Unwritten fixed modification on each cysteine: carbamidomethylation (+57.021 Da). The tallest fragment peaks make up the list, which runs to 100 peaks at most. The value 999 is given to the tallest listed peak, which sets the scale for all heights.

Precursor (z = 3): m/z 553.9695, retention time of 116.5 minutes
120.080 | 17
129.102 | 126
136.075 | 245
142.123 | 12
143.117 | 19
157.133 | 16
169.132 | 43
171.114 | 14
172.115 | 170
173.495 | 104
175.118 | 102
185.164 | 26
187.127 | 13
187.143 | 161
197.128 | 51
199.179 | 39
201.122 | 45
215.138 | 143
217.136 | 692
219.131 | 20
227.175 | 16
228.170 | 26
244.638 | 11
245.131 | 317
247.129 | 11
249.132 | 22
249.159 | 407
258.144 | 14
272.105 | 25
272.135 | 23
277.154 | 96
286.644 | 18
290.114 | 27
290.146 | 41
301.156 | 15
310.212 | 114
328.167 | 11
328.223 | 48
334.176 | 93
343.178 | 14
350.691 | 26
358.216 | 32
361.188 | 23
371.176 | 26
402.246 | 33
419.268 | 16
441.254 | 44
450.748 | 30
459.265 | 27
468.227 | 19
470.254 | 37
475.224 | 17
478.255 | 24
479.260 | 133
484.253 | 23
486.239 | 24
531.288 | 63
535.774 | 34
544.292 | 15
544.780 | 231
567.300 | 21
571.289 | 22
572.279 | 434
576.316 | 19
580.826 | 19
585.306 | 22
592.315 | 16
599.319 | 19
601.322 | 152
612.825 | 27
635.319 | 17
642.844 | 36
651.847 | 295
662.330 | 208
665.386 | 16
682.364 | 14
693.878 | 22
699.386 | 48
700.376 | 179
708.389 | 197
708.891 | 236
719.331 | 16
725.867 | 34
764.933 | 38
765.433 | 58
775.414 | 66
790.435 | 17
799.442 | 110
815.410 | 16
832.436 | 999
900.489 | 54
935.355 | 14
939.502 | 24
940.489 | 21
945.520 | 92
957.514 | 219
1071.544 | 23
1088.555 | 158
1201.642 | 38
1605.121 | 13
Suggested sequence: MLITIMGTVKPNAN[Deamidated]R [0.95]
Elemental formula: C71H126N20O21S2 | Share of listed intensity explained: 57% | Bonds covered: 13 of 14 | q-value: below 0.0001 | Protein: Galectin-3 (Lgals3, P16110) | Organism: Mus musculus | Neutral mass: 1658.887 Da | Residues the ladder does not order: N12-A13
Explained peaks: 175.118 is y1+; 290.146 is y2+; 475.224 is y4+; 572.279 is y5+; 286.644 is y5++; 700.376 is y6+; 350.691 is y6++; 799.442 is y7+; 900.489 is y8+; 450.748 is y8++; 957.514 is y9+; 479.260 is y9++; 1088.555 is y10+; 544.780 is y10++; 1201.642 is y11+; 601.322 is y11++; 651.847 is y12++; 708.389 is y13++; 764.933 is y14++; 245.131 is b2+; 358.216 is b3+; 459.265 is b4+; 272.135 is y2-H2O+; 939.502 is y9-H2O+; 940.489 is y9-NH3+; 470.254 is y9-H2O++; 535.774 is y10-H2O++; 592.315 is y11-H2O++; 642.844 is y12-H2O++; 699.386 is y13-H2O++; 441.254 is b4-H2O+; 217.136 is a2+; 187.143 is int. IT-CO; 197.128 is int. IT-H2O; 199.179 is int. LI-CO; 201.122 is int. TV; 215.138 is int. IT; 227.175 is int. LI; 228.170 is int. VK; 258.144 is int. GTV; 310.212 is int. LIT-H2O; 328.223 is int. LIT; 708.891 is y13++ isotope; 765.433 is y14++ isotope

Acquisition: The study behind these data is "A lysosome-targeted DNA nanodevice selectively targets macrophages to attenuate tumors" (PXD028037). Sample from Mus musculus. Protein digestion was performed with trypsin. The instrument in this experiment was Orbitrap Fusion Lumos; ions were fragmented by HCD.